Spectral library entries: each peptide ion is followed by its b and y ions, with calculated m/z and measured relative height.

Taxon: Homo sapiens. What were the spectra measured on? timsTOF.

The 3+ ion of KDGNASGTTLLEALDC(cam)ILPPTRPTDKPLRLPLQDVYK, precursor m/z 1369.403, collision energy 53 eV
409.245 89 y3
486.231 15 b5
735.446 100 y12++
832.380 68 b9
945.464 52 b10
1310.736 62 y22++
1371.711 43 b14

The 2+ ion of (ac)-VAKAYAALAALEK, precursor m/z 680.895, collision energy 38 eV
412.255 67 b4
460.277 87 y4
531.314 100 y5
715.435 47 y7
786.472 63 y8
949.535 31 y9
1020.572 17 y10
1085.635 20 b11

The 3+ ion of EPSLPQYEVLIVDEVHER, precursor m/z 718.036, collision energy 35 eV
304.162 72 y2
314.135 57 b3
427.219 97 b4
441.220 67 y3
540.289 29 y4
555.301 78 y9++
669.357 79 y11++
784.358 73 y6
814.918 57 y13++
863.444 73 y14++
883.427 100 y7
963.502 39 y16++
996.511 30 y8
1043.504 46 b9
1109.595 12 y9
1156.589 10 b10
1208.663 20 y10
1337.706 10 y11

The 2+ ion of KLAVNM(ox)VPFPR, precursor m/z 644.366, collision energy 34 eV
516.293 100 y4
762.397 62 y6
869.491 48 b8
876.440 52 y7
975.508 80 y8
1016.560 51 b9
1046.545 55 y9
1159.629 38 y10

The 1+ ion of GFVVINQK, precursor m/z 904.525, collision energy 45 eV
304.166 57 b3
389.214 100 y3
403.234 56 b4
502.298 65 y4
516.318 32 b5
601.367 49 y5
700.435 35 y6
847.504 45 y7

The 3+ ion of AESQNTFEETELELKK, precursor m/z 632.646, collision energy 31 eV
388.292 50 y3
495.279 51 y8++
517.334 16 y4
559.801 61 y9++
630.419 55 y5
631.268 75 b6
633.335 29 y10++
683.859 95 y11++
740.880 54 y12++
759.461 55 y6
804.909 59 y13++
848.425 79 y14++
860.509 100 y7
907.379 38 b8
989.551 6 y8
1036.422 44 b9
1118.594 59 y9
1265.662 35 y10
1366.710 59 y11

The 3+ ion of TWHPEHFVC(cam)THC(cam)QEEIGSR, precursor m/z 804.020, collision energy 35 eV
425.193 53 b3
432.257 33 y4
517.746 7 b8++
558.249 60 y9++
561.299 45 y5
608.772 33 y10++
651.289 36 b5
688.788 50 y11++
690.342 56 y6
796.830 100 b12++
818.400 52 y7
880.386 67 y14++
944.907 41 y15++
978.431 38 y8
993.433 61 y16++
1061.963 9 y17++
1115.490 19 y9

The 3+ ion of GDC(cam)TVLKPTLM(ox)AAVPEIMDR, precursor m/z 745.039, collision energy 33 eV
380.687 100 y6++
421.186 26 y3
501.258 80 y9++
534.270 15 y4
616.804 42 b11++
652.323 42 b12++
687.841 52 b13++
737.376 35 b14++
760.366 71 y6
859.434 52 y7
930.471 27 y8
1001.508 26 y9
1232.601 15 b11

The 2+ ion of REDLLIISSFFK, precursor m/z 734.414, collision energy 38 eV
294.181 60 y2
441.250 64 y3
615.314 82 y5
627.346 68 b5
728.398 65 y6
740.430 100 b6
1027.578 82 b9
1321.715 11 b11

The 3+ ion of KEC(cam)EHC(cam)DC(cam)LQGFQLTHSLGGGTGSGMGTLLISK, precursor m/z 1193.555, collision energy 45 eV
347.229 100 y3
684.277 80 b5
731.466 86 y7
953.898 100 b15++
1122.485 92 b18++
1310.665 95 y26++

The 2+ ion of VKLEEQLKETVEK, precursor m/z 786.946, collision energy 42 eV
228.171 100 b2
276.155 73 y2
341.255 79 b3
375.224 61 y3
470.297 65 b4
476.271 38 y4
599.340 53 b5
605.314 51 y5
727.398 38 b6
733.409 61 y6
840.483 42 b7
846.493 52 y7
968.578 44 b8
974.552 27 y8
1097.620 34 b9
1103.594 58 y9
1198.668 63 b10
1232.637 19 y10
1297.736 17 b11
1345.721 25 y11

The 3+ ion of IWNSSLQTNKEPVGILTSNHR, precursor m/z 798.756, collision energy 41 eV
300.171 21 b2
364.196 100 y6++
513.253 41 y4
547.309 60 y10++
614.300 81 y5
727.385 45 y6
783.423 64 y14++
840.469 48 y7
897.490 25 y8
1048.048 65 y19++
1093.611 28 y10
1222.654 46 y11

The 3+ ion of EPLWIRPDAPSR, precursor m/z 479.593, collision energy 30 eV
340.187 9 b3
399.714 25 y7++
430.241 56 y4
456.257 36 y8++
545.268 17 y5
549.296 100 y9++
605.838 67 y10++
642.321 14 y6
654.365 14 y11++